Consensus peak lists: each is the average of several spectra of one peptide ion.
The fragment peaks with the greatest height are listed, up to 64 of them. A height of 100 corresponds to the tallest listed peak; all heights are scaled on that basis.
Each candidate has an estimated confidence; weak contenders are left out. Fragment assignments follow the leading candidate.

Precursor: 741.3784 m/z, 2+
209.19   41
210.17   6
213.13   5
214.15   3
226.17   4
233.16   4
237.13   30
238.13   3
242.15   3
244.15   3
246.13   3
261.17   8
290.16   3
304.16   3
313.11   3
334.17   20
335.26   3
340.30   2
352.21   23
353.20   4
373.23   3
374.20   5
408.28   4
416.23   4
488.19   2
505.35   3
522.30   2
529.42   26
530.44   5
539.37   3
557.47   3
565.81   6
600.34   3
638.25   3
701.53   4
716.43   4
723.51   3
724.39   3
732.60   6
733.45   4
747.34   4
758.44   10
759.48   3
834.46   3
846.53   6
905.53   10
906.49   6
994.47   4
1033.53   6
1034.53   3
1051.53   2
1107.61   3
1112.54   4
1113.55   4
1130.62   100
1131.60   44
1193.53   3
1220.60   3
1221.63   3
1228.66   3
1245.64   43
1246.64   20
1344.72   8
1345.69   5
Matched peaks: y5 529.42 | y7 701.53 | y8 758.44 | y9 905.53 | y10 1033.53 | y11 1130.62 | y11++ 565.81 | y12 1245.64 | y13 1344.72 | b2 237.13 | b3 352.21 | b6 724.39 | y11-H2O 1112.54 | y11-NH3 1113.55 | y12-NH3 1228.66 | b3-H2O 334.17 | a2 209.19 | b3 iso1 353.20 | y5 iso1 530.44 | y8 iso1 759.48 | y9 iso1 906.49 | y10 iso1 1034.53 | y11 iso1 1131.60 | y12 iso1 1246.64 | y13 iso1 1345.69
Peptide matches: {"HVDPQFGGDGALLR": 0.99}
Monoisotopic mass: 1480.7423 Da
Bond coverage: 8 of 13
Protein match: Maltodextrin glucosidase (malZ, P21517)
Order taken from the database: G8-D9, G10-R14

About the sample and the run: The sample was obtained from Escherichia coli. Fragment ions were generated by HCD. Expect fragment mass errors of up to 0.5 m/z.